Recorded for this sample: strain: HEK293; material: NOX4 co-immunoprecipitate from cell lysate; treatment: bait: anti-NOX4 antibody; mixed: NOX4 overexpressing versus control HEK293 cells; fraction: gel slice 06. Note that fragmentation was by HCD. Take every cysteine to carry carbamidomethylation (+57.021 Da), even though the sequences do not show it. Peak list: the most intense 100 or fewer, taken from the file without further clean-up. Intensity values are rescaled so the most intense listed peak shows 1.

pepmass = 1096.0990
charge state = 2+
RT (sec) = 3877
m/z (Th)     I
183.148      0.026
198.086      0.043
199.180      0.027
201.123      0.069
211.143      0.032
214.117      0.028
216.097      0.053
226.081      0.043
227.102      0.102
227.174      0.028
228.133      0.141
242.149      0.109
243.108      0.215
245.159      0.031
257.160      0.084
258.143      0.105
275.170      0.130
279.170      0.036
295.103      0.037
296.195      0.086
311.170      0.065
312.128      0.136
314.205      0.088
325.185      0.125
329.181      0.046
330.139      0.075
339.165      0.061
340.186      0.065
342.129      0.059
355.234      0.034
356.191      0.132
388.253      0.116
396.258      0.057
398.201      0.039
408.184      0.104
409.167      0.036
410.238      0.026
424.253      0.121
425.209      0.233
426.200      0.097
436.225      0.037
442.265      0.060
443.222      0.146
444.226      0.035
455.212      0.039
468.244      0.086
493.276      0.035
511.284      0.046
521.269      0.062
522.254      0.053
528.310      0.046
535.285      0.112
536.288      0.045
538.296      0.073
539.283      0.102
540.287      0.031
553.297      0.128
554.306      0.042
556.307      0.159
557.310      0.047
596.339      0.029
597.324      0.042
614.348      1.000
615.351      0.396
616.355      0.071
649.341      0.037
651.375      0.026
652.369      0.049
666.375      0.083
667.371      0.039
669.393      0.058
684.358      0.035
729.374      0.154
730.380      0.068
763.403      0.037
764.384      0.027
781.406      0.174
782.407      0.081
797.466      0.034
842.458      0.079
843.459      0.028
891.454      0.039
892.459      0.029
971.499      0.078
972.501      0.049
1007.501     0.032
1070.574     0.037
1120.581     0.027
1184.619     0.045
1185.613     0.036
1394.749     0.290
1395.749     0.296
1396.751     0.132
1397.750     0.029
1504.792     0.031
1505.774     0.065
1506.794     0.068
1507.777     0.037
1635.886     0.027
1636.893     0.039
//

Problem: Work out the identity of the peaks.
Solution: 614.348 (y5), 615.351 (y5 M+1), 1395.749 (y12 M+1), 1394.749 (y12), 425.209 (b4-H2O), 243.108 (internal NQ), 556.307 (b5), 729.374 (y6), 443.222 (b4), 228.133 (b2), 312.128 (internal NQS-H2O), 1396.751 (y12 M+2), 356.191 (b3), 275.170 (y2), 553.297 (internal PLNVE), 325.185 (internal PLN), 424.253 (internal PLNV), 388.253 (y3), 242.149 (internal LQ), 258.143 (y2-NH3), 227.102 (internal PE), 539.283 (b5-NH3), 426.200 (b4-NH3), 314.205 (internal SLL), 468.244 (internal PEIQ), 296.195 (internal SLL-H2O), 257.160 (y2-H2O), 666.375 (internal PLNVEI), 842.458 (y7), 971.499 (y8), 330.139 (internal NQS), 538.296 (b5-H2O), 616.355 (y5 M+2), 201.123 (internal SL), 730.380 (y6 M+1), 311.170 (internal QSL-H2O), 1505.774 (y13-NH3), 340.186 (internal PEI), 339.165 (b3-NH3), 442.265 (internal QSLL), 342.129 (internal DPE), 669.393 (b6), 216.097 (internal QS), 972.501 (y8 M+1), 652.369 (b6-NH3), 557.310 (b5 M+1), 528.310 (a5), 329.181 (internal QSL), 1184.619 (y10), 198.086 (internal QS-H2O), 597.324 (y5-NH3), 455.212 (internal EIDP), 1636.893 (y14 M+1), 1070.574 (y9), 1185.613 (y10 M+1), 444.226 (b4 M+1), 355.234 (internal LLQ), 211.143 (internal PL), 1504.792 (y13-H2O), 540.287 (b5-NH3 M+1), 596.339 (y5-H2O), 1397.750 (y12 M+3), 214.117 (internal NV), 843.459 (y7 M+1), 227.174 (internal LL), 199.180 (internal LL-CO), 1635.886 (y14), 651.375 (b6-H2O), 183.148 (internal PL-CO)

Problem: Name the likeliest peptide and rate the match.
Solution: {"INQSLLQPLNVEIDPEIQK": "99%"}

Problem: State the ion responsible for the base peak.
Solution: mz=614.348; ion=y5; description=the last 5 residues (PEIQK), charge 1+

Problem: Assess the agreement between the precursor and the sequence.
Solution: The mass error is -2.8 ppm, as the calculated m/z is 1096.1021.